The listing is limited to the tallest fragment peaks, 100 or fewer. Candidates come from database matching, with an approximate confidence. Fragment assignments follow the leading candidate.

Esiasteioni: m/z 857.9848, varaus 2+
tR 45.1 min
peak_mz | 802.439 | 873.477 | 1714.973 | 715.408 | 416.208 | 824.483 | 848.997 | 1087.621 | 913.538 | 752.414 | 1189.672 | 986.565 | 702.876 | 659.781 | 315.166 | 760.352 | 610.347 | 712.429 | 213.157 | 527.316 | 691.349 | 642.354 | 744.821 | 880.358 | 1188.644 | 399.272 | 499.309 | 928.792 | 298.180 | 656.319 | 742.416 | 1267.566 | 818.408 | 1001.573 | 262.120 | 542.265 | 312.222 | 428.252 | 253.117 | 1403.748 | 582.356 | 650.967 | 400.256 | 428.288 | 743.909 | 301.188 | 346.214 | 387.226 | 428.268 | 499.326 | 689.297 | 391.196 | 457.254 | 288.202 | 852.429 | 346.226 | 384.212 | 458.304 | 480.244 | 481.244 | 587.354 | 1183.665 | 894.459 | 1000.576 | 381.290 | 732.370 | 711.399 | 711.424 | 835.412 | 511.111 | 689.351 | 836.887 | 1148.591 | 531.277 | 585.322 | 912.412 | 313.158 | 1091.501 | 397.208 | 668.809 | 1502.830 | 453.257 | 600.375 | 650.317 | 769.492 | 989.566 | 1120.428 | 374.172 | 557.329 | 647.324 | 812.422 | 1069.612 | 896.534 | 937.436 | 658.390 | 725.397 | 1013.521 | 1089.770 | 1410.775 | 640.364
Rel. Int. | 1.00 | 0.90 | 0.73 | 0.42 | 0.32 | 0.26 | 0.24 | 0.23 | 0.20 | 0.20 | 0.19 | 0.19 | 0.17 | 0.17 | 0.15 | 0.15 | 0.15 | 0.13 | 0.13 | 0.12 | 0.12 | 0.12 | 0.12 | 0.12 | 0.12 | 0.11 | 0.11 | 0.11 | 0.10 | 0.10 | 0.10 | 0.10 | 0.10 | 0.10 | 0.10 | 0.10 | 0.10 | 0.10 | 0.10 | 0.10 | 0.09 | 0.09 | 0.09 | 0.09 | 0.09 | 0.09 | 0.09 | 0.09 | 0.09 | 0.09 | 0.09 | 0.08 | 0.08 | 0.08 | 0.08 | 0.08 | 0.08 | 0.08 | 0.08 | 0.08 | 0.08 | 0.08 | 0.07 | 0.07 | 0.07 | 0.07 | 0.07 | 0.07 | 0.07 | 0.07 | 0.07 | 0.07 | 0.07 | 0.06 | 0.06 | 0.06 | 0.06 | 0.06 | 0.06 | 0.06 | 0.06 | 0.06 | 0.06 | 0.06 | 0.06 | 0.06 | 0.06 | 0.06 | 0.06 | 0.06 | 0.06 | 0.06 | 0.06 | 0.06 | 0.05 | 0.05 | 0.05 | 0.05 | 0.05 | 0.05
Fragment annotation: b2 at 213.157 | y2 at 288.202 | b3 at 312.222 | internal-VSGA at 315.166 | internal-ATTI at 387.226 | y4 at 458.304 | a6 at 499.326 | b6 at 527.316 | y5 at 587.354 | b7-H2O at 610.347 | y6 at 658.390 | b8-H2O at 711.399 | y7 at 715.408 | y8 at 802.439 | b9-H2O at 824.483 | precursor-H2O^2 at 848.997 | y9 at 873.477 | b10 at 913.538 | y10 at 986.565 | b11 at 1000.576 | y11-H2O at 1069.612 | y11 at 1087.621 | y12 at 1188.644 | y15 at 1403.748 | y16 at 1502.830 | precursor at 1714.973
ID: LVVSGATTIASGAELGIR
Conf.: near certain
Calculated mass: 1713.9625 Da | Precursor error: -4.3 ppm | Share of listed intensity explained: 46% | Organism: Caulobacter vibrioides | Order not fixed by the main ion series: L1-V2, S4-A6, L15-G16, I17-R18

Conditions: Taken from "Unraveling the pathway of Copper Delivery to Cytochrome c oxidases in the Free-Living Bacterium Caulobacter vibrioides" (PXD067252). Organism of origin: Caulobacter vibrioides NA1000. Sample conditions: strain: NA1000; material: whole cells. For digestion, trypsin was used. Acquisition instrument: timsTOF Pro.